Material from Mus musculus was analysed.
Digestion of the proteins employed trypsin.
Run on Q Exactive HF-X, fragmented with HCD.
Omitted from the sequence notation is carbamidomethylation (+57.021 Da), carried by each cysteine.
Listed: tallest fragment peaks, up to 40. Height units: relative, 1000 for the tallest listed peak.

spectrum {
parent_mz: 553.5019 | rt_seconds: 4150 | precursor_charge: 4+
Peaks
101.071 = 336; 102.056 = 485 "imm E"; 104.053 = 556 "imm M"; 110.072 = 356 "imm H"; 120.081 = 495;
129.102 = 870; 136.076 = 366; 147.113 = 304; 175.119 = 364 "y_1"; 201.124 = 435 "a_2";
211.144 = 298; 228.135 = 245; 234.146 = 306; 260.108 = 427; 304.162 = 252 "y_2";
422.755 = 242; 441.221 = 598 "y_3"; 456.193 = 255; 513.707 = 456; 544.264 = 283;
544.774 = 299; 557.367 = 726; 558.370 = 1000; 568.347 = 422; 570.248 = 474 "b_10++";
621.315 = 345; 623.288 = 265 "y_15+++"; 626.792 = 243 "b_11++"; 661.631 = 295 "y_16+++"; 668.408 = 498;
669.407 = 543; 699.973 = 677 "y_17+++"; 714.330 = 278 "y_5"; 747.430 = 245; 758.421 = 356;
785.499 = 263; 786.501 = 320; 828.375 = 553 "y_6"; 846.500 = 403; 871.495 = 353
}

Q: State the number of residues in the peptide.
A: The peptide has 18 residues.

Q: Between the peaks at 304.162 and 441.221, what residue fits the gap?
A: The interval measures 137.059 and matches histidine (H), residue mass 137.059.

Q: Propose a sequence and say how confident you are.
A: IDDGHRLCGDLMNCLHER [secure]

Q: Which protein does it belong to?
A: Protein kinase C and casein kinase substrate in neurons protein 2 (Pacsin2, Q9WVE8), residues 31 to 48.

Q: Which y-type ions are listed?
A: y1, y2, y3, y5, y6, y15, y16 and y17.

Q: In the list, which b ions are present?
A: b10 and b11.